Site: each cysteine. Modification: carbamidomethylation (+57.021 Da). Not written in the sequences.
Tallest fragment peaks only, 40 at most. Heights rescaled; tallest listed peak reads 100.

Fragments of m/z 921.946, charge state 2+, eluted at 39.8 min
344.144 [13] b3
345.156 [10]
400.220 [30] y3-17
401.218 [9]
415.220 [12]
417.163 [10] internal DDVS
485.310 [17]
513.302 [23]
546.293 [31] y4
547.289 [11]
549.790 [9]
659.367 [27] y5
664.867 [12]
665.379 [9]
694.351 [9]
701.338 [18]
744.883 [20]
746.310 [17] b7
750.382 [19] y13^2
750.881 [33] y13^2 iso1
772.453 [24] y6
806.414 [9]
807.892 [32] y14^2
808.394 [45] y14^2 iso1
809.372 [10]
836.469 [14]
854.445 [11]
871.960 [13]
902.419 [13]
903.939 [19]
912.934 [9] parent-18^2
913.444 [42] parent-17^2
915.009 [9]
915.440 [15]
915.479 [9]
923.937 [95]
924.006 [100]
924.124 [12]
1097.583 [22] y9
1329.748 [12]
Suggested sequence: LDDVSTDGMHLIEEIR, probability 90%
Matched intensity: 41%
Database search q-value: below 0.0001
Measured neutral mass: 1841.877 Da

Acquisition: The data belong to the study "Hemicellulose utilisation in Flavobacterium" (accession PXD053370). The sample was taken from Flavobacterium sp. F52. Sample details: strain: DSM2064 (UW101); material: whole cells; medium: minimal A medium with xyloglucan. enzyme=trypsin. What were the spectra measured on? Orbitrap Fusion.